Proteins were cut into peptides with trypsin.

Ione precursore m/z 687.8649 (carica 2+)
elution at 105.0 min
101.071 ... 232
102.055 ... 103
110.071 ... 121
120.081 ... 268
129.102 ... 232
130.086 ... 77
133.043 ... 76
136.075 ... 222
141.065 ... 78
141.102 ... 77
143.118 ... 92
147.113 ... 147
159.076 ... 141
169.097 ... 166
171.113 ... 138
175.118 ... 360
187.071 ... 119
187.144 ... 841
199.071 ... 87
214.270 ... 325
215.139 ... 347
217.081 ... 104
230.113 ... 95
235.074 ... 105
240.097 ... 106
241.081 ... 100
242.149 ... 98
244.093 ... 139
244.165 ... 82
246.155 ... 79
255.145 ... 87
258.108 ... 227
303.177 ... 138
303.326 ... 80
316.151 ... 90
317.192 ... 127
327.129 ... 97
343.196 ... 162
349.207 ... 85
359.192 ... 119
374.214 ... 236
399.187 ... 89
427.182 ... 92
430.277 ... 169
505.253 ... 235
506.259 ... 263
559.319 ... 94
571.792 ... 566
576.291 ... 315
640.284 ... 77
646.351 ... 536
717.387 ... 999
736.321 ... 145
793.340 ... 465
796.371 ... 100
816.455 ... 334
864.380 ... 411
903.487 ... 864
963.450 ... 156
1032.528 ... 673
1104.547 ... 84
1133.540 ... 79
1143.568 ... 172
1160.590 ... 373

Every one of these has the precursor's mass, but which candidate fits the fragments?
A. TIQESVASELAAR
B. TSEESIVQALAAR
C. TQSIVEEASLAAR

Choose A, TIQESVASELAAR. b and y ions matched: 13 for A, 4 for B and 7 for C.

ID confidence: very high
Peak labels: 101.071 imm(Q), 102.055 imm(E), 141.065 internal AS-H2O, 143.118 internal VA-CO, 159.076 internal AS, 171.113 internal VA, 175.118 y1, 187.144 a2, 199.071 internal ES-H2O, 215.139 b2, 217.081 internal ES, 230.113 internal QE-CO, 240.097 internal QE-H2O, 242.149 internal IQ, 246.155 y2, 258.108 internal QE, 316.151 internal ESV, 317.192 y3, 343.196 b3, 430.277 y4, 559.319 y5, 571.792 y11-H2O++, 646.351 y6, 717.387 y7, 816.455 y8, 903.487 y9, 1032.528 y10, 1143.568 y11-NH3, 1160.590 y11
Likely co-fragmented peptide: GENEFGVM[+15.9949]SEVAGC[+57.0215]AMAGAR (3+, m/z 686.96): 187.071 b2, 303.177 y3, 374.214 y4, 505.253 y5, 576.291 y6, 736.321 y7, 793.340 y8, 864.380 y9, 963.450 y10